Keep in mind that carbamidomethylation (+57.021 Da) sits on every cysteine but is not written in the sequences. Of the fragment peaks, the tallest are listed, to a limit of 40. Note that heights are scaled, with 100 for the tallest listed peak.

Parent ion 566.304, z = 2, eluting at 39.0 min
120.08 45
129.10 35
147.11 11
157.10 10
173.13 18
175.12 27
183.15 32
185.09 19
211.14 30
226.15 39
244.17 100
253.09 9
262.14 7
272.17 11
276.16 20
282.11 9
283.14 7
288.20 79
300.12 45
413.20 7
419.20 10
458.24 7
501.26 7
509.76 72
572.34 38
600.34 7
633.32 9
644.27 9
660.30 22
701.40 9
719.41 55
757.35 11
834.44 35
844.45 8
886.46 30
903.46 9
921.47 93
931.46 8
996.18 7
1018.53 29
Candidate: LPSDFGGTLPK - 99%
Mods: none
Calculated mass: 1130.5972 Da
Explained intensity: 71%
Cleavages seen: 7 of 10
Source protein: Retinaldehyde-binding protein 1 (RLBP1, P12271)
Precursor neutral mass: 1130.593 Da
Order not fixed by the main ion series: G6-L9
Annotation: 120.08 = imm. F, 129.10 = y1-H2O, 147.11 = y1, 157.10 = int PS-CO, 183.15 = a2, 185.09 = int PS, 211.14 = b2, 226.15 = y2-H2O, 244.17 = y2, 282.11 = int PSD-H2O, 300.12 = int PSD, 413.20 = b4, 509.76 = y10++, 572.34 = y6, 701.40 = y7-H2O, 719.41 = y7, 757.35 = b8-H2O, 834.44 = y8, 903.46 = y9-H2O, 921.47 = y9, 1018.53 = y10

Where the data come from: This sample is of Homo sapiens origin. Fragmentation was done with HCD.